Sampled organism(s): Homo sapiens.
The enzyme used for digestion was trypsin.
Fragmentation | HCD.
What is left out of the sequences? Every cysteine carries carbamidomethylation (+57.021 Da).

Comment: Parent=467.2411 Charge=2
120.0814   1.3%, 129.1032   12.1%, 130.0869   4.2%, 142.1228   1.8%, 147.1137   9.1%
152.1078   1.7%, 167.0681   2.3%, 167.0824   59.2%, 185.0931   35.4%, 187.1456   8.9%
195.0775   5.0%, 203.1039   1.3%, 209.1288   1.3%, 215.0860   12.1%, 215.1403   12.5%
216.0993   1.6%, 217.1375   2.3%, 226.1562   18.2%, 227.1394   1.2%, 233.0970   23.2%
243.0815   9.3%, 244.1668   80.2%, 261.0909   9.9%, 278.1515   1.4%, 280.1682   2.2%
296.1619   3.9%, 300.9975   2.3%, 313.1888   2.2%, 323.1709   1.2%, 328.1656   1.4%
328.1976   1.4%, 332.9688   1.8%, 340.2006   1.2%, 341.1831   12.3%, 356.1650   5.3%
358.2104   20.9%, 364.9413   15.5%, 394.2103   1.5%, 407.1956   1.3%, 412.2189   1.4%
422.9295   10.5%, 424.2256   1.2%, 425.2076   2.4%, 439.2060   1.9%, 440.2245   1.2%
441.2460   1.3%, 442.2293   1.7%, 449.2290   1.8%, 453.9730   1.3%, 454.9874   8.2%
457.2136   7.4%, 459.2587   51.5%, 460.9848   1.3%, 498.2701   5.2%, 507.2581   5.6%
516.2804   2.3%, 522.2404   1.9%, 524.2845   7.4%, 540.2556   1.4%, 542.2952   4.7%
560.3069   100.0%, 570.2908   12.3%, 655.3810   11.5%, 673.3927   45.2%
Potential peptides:
1. EMLTTNPK: 99%
Mods: none; Chemical formula: C39H68N10O14S; Theoretical neutral mass: 932.4637 Da; Precursor error: +4.2 ppm; Matched intensity: 72%; Bonds covered: 6 of 7; Taxon: Homo sapiens
Peak labels: 147.1137 [y1]; 244.1668 [y2]; 358.2104 [y3]; 459.2587 [y4]; 560.3069 [y5]; 673.3927 [y6]; 261.0909 [b2]; 129.1032 [y1-H2O]; 130.0869 [y1-NH3]; 226.1562 [y2-H2O]; 227.1394 [y2-NH3]; 340.2006 [y3-H2O]; 341.1831 [y3-NH3]; 441.2460 [y4-H2O]; 442.2293 [y4-NH3]; 542.2952 [y5-H2O]; 655.3810 [y6-H2O]; 328.1976 [y6-H2O²⁺]; 394.2103 [y7-NH3²⁺]; 243.0815 [b2-H2O]; 356.1650 [b3-H2O]; 457.2136 [b4-H2O]; 233.0970 [a2]; 185.0931 [int. TT-H2O]; 187.1456 [int. LT-CO]; 203.1039 [int. TT]; 215.1403 [int. LT]; 216.0993 [int. TN]